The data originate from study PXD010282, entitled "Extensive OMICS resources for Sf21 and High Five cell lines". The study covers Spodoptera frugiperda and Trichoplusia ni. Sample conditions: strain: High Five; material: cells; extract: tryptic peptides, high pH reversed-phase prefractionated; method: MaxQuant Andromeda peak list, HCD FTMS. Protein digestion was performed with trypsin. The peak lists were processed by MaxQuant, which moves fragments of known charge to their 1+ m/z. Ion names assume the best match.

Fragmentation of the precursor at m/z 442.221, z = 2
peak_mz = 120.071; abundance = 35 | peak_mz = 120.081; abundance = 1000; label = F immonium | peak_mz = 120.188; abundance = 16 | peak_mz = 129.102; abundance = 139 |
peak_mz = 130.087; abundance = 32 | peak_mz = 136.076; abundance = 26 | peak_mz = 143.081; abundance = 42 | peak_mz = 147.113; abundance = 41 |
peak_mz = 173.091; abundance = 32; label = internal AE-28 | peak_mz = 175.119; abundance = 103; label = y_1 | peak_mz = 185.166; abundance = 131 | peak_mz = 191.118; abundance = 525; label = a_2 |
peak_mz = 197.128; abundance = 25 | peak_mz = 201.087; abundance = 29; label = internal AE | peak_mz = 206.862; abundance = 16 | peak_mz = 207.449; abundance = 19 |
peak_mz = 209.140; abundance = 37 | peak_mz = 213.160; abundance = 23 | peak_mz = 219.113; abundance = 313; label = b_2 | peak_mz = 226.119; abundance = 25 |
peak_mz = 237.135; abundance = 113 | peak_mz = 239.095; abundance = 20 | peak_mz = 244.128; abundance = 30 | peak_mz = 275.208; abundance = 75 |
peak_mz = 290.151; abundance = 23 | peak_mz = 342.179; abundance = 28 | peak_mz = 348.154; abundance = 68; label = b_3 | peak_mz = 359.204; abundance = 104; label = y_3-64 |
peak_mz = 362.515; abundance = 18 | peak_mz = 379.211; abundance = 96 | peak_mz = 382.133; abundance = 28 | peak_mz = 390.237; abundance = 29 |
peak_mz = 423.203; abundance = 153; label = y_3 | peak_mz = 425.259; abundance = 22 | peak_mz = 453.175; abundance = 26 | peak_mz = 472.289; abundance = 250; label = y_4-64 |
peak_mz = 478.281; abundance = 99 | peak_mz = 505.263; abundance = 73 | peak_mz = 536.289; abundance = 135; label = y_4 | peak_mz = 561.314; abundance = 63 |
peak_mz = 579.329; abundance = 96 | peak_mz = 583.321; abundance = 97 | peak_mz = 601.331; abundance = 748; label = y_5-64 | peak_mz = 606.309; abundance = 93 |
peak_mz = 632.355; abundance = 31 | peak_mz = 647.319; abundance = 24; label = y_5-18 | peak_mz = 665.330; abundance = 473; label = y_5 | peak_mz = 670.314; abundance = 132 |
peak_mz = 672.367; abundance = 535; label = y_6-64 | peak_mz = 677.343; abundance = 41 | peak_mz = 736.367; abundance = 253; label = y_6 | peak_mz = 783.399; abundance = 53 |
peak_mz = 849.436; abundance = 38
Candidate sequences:
* FAEITM(ox)R 0.98
Mods: oxidation on M6
Theoretical neutral mass: 882.4269 Da
Intensity explained: 71%
Backbone bonds with an ion: 5 of 6
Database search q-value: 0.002
From protein: Diphosphomevalonate decarboxylase (LOC113499532, A0A7E5W5D7)
Protein positions: 242-248
Organism: Trichoplusia ni